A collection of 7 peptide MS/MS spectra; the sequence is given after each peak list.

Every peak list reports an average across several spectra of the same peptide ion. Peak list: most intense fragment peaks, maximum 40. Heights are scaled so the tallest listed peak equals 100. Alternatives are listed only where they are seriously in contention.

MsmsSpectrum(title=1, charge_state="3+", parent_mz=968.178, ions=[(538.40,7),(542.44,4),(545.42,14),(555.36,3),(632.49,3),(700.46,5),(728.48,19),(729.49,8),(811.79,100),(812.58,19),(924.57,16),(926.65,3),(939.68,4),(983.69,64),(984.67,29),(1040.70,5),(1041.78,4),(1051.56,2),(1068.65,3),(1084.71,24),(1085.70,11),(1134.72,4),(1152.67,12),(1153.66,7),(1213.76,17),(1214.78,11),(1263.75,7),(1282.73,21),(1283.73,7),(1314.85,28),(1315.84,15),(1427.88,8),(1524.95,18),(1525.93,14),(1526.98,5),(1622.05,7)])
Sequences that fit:
* LTGHN[Deamidated]GFPVLDEPPITETPELVGLVTR 0.90
Modifications: deamidation on N5
Molecular formula: C131H208N32O42
Monoisotopic mass: 2901.5124 Da
Cleavages seen: 11 of 26
Annotated peaks: {"y5": 545.42, "a7": 700.46, "b7": 728.48, "y15++": 811.79, "b9": 924.57, "y9": 983.69, "y9 isotope": 984.67, "y10": 1084.71, "y10 isotope": 1085.70, "b11-H2O": 1134.72, "b11": 1152.67, "b11 isotope": 1153.66, "y11": 1213.76, "y11 isotope": 1214.78, "b12-H2O": 1263.75, "y12": 1314.85, "y12 isotope": 1315.84, "y13": 1427.88, "y14": 1524.95, "y14 isotope": 1525.93, "y15": 1622.05}

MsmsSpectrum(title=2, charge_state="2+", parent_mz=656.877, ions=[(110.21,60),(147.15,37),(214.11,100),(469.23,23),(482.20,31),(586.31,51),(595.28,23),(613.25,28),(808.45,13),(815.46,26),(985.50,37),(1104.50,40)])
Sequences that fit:
* NVDGLDIVQLVK 0.90
Modifications: none
Molecular formula: C58H101N15O19
Monoisotopic mass: 1311.7398 Da
Cleavages seen: 3 of 11
Annotated peaks: {"y1": 147.15, "b2": 214.11, "y4-H2O": 469.23, "b5-NH3": 482.20, "y5": 586.31, "b8-H2O": 808.45}

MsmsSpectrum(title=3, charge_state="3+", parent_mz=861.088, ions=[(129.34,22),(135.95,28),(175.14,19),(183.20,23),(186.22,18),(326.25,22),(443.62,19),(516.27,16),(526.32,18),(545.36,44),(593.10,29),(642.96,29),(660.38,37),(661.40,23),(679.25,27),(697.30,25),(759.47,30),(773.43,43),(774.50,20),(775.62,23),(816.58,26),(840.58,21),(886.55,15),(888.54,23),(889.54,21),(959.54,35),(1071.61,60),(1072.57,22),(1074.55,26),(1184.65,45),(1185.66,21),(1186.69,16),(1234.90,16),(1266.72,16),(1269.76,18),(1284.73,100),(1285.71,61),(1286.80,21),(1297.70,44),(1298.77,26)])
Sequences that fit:
* RDEDEQLGQLLPLDAEVN[Deamidated]GAAGGGR 0.99
Modifications: deamidation on N18
Molecular formula: C106H173N33O42
Monoisotopic mass: 2580.2416 Da
Cleavages seen: 13 of 24
Annotated peaks: {"y1": 175.14, "b4": 516.27, "y7": 545.36, "b10++": 593.10, "y14++": 642.96, "y8": 660.38, "y9": 759.47, "b6": 773.43, "b6 isotope": 774.50, "b7": 886.55, "y10": 888.54, "y11": 959.54, "b9": 1071.61, "b9 isotope": 1072.57, "y12": 1074.55, "b10": 1184.65, "b10 isotope": 1185.66, "y14-H2O": 1266.72, "a11": 1269.76, "y14": 1284.73, "y14 isotope": 1285.71, "b11": 1297.70, "b11 isotope": 1298.77}

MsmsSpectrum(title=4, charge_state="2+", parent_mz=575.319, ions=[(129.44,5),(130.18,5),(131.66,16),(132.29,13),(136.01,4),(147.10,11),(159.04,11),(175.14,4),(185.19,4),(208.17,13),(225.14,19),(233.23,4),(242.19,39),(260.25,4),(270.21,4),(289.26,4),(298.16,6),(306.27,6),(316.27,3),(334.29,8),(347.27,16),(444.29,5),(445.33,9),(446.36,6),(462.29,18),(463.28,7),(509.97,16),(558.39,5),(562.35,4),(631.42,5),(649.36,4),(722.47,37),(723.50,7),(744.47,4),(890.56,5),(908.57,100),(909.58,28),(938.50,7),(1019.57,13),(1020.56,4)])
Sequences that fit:
* LQWFLDSIK 0.99
Modifications: none
Molecular formula: C56H84N12O14
Monoisotopic mass: 1148.6230 Da
Cleavages seen: 6 of 8
Annotated peaks: {"y1-NH3": 130.18, "y1": 147.10, "Imm-W": 159.04, "b2-NH3": 225.14, "b2": 242.19, "y2": 260.25, "y3": 347.27, "y4-H2O": 444.29, "y4-NH3": 445.33, "y4": 462.29, "y4 isotope": 463.28, "y8-H2O++": 509.97, "y6": 722.47, "y6 isotope": 723.50, "y7": 908.57, "y7 isotope": 909.58, "y8-NH3": 1019.57, "y8-NH3 isotope": 1020.56}

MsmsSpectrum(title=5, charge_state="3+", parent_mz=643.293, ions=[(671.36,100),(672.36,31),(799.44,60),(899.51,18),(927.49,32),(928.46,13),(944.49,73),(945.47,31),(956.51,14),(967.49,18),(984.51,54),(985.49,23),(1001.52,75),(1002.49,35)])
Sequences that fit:
* NLRGDDQQGPYQEHDR 0.90
Modifications: none
Molecular formula: C78H118N28O30
Monoisotopic mass: 1926.8569 Da
Cleavages seen: 4 of 15
Annotated peaks: {"b6": 671.36, "b6 isotope": 672.36, "b7": 799.44, "b8": 927.49, "b8 isotope": 928.46, "y7": 944.49, "y7 isotope": 945.47, "a9": 956.51, "b9-NH3": 967.49, "b9": 984.51, "b9 isotope": 985.49, "y8": 1001.52, "y8 isotope": 1002.49}

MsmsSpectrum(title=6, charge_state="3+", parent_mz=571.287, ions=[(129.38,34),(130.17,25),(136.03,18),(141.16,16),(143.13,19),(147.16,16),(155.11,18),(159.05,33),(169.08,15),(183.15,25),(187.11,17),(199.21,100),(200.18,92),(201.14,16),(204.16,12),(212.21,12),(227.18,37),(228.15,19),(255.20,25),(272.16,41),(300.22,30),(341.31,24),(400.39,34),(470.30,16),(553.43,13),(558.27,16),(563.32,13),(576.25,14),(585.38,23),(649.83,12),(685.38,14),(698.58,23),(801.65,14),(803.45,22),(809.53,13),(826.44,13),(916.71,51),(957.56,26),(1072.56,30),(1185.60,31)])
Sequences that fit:
* NIWLLDMQIDEHGK 0.99
Modifications: none
Molecular formula: C76H118N20O23S
Monoisotopic mass: 1710.8399 Da
Cleavages seen: 11 of 13
Annotated peaks: {"y1": 147.16, "Imm-W": 159.05, "y2-NH3": 187.11, "y2": 204.16, "y3": 341.31, "y4": 470.30, "y5": 585.38, "y11++": 649.83, "y6": 698.58, "y7-NH3": 809.53, "y7": 826.44, "y8": 957.56, "y9": 1072.56, "y10": 1185.60}

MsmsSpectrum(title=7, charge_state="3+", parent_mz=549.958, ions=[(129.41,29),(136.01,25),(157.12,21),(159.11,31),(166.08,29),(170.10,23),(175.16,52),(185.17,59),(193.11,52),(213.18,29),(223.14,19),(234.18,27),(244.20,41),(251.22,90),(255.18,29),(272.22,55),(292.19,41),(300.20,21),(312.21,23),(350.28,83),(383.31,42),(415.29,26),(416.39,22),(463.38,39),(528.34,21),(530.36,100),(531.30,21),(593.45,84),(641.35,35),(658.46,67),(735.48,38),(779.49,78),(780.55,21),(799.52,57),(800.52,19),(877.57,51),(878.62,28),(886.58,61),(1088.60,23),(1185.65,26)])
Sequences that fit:
* LHVLPSDDLQFAHR 0.99
Modifications: none
Molecular formula: C74H114N22O21
Monoisotopic mass: 1646.8529 Da
Cleavages seen: 11 of 13
Annotated peaks: {"y1": 175.16, "a2": 223.14, "b2-NH3": 234.18, "b2": 251.22, "y2": 312.21, "b3": 350.28, "y3": 383.31, "b4": 463.38, "y4": 530.36, "y4 isotope": 531.30, "y10++": 593.45, "y5": 658.46, "b8": 877.57, "b8 isotope": 878.62, "y7": 886.58, "y9": 1088.60, "y10": 1185.65}

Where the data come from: The sample originates from Zea mays. Fragmentation method: HCD. Fragment tolerance: 0.5 m/z.